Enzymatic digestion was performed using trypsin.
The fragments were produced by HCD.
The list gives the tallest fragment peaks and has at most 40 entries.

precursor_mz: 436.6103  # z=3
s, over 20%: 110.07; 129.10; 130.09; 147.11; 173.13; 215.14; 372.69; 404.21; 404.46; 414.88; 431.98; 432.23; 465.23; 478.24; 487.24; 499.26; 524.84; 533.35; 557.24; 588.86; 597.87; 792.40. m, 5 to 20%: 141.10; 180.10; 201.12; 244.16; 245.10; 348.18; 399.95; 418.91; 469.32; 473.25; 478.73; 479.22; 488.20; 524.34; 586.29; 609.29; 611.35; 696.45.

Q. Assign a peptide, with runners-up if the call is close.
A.
- LEQLKPRAKPK - near certain

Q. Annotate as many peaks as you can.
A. y1-H2O (129.10), y1-NH3 (130.09), y1 (147.11), a2 (215.14), y2 (244.16), y8^2 (469.32), y9-NH3^2 (524.84), y9^2 (533.35), y10-H2O^2 (588.86), y10^2 (597.87), y6 (696.45)

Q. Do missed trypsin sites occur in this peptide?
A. 1: after R7.